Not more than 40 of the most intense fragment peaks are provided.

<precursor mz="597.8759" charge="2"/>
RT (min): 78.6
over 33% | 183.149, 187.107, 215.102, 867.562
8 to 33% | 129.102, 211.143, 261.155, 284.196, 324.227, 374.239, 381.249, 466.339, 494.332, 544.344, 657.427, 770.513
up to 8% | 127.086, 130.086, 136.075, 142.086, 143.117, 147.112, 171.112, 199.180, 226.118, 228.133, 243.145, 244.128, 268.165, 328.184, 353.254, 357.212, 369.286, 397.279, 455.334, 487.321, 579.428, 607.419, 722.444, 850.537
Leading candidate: DVLPLLGIINK - 0.99
Formula: C56H99N13O15
Calculated mass: 1193.7384 Da
Precursor mass error: -0.9 ppm
Bonds covered: 9 of 10
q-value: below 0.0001
Measured neutral mass: 1193.737 Da
Annotated peaks: {"129.10": "y1-H2O", "130.09": "y1-NH3", "143.12": "LG-CO internal", "147.11": "y1", "171.11": "LG internal", "183.15": "LP-CO internal", "187.11": "a2", "211.14": "LP internal", "215.10": "b2", "228.13": "IN internal", "243.15": "y2-H2O", "244.13": "y2-NH3", "261.16": "y2", "284.20": "LLG internal", "324.23": "LPL internal", "328.18": "b3", "357.21": "y3-NH3", "374.24": "y3", "381.25": "PLLG internal", "397.28": "LLGI internal", "487.32": "y4", "494.33": "PLLGI internal", "544.34": "y5", "607.42": "PLLGII internal", "657.43": "y6", "770.51": "y7", "850.54": "y8-NH3", "867.56": "y8"}

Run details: Recorded for this sample: material: cell pellet. Cleaved with trypsin. The mass spectrometer used for acquisition was Q Exactive.